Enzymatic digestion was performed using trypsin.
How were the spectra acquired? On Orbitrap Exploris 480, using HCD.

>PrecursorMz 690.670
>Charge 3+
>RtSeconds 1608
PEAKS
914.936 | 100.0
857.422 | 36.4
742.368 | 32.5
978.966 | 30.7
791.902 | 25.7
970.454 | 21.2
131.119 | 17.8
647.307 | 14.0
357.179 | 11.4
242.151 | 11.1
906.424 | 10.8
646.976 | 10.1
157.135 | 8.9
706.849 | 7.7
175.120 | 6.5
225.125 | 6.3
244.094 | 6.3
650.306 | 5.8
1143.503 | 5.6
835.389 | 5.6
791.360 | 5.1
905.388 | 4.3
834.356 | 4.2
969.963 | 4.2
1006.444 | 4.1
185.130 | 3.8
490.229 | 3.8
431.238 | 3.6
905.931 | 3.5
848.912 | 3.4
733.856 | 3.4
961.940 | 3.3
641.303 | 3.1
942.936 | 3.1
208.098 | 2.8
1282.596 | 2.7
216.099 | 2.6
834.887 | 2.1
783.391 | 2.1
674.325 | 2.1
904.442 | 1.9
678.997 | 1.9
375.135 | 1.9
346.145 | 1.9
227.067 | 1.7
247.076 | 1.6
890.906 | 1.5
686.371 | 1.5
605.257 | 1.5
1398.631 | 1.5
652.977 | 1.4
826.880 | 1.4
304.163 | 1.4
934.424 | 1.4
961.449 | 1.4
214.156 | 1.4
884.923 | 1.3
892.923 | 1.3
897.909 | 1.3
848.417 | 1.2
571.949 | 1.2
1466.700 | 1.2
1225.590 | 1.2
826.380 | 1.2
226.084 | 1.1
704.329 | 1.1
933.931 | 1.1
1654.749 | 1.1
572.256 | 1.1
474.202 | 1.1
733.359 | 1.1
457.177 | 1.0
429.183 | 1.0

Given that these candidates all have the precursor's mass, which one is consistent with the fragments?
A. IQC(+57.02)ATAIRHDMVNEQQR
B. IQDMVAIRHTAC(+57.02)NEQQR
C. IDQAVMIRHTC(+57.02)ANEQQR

Answer: B
How many b and y ions match? 7 for A, 17 for B and 12 for C.

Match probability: 99%
Fragment matches: 157.135 [internal-AI-CO]; 175.120 [y1]; 185.130 [internal-AI]; 214.156 [a2]; 216.099 [internal-QD-CO]; 225.125 [b2-NH3]; 242.151 [b2]; 244.094 [internal-QD]; 247.076 [internal-DM]; 346.145 [internal-DMV]; 357.179 [b3]; 375.135 [internal-QDM]; 431.238 [y3]; 474.202 [internal-QDMV]; 571.949 [y14 3+]; 572.256 [y9 2+]; 641.303 [b6-NH3]; 650.306 [y10 2+]; 652.977 [y16 3+]; 674.325 [y5]; 706.849 [y11 2+]; 733.359 [y12-H2O 2+]; 733.856 [y12-NH3 2+]; 742.368 [y12 2+]; 783.391 [y13-NH3 2+]; 791.902 [y13 2+]; 834.356 [y6]; 848.417 [y14-H2O 2+]; 848.912 [y14-NH3 2+]; 857.422 [y14 2+]; 905.388 [y7]; 905.931 [y15-H2O 2+]; 906.424 [y15-NH3 2+]; 914.936 [y15 2+]; 969.963 [y16-H2O 2+]; 970.454 [y16-NH3 2+]; 978.966 [y16 2+]; 1006.444 [y8]; 1143.503 [y9]; 1466.700 [y12-NH3]